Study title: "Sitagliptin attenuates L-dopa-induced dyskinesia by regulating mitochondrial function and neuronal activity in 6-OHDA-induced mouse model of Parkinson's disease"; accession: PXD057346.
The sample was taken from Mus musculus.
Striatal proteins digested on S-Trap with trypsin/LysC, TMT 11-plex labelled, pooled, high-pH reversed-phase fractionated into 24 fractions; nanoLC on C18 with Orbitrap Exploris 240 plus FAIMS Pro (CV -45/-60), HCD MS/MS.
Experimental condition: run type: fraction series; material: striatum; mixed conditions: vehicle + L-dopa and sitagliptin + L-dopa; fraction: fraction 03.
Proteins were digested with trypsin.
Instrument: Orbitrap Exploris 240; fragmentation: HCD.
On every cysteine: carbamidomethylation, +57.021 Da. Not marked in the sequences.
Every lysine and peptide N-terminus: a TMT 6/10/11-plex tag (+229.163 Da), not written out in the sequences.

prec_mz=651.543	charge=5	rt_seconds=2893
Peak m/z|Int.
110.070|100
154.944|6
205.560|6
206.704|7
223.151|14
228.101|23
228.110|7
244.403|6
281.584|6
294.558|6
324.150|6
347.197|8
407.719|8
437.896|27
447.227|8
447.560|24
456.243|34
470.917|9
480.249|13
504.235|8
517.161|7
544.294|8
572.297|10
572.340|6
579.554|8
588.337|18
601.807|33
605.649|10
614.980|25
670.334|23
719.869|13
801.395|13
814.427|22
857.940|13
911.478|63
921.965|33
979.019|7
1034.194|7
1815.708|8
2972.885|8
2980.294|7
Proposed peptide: GCGPEKDHVYLQLHHLPPEQLATR, 0.99
Elemental formula: C139[13C]8H231N39[15N]2O40S; Theoretical neutral mass: 3252.7232 Da; Matched intensity: 68%; Protein match: Succinate dehydrogenase [ubiquinone] flavoprotein subunit, mitochondrial (Sdha, Q8K2B3); Position in protein: 356-379; Neutral mass: 3252.679 Da
Peaks accounted for: 110.070 -> imm(H), 324.150 -> internal PPE, 347.197 -> y3, 407.719 -> y7^2, 447.227 -> b8^3, 456.243 -> y8^2, 480.249 -> b9^3, 504.235 -> b3, 544.294 -> b6^2, 572.297 -> b11^3, 588.337 -> y5, 601.807 -> b7^2, 614.980 -> b12^3, 670.334 -> b8^2, 719.869 -> b9^2, 801.395 -> b10^2, 814.427 -> y7, 857.940 -> b11^2, 911.478 -> y8, 921.965 -> b12^2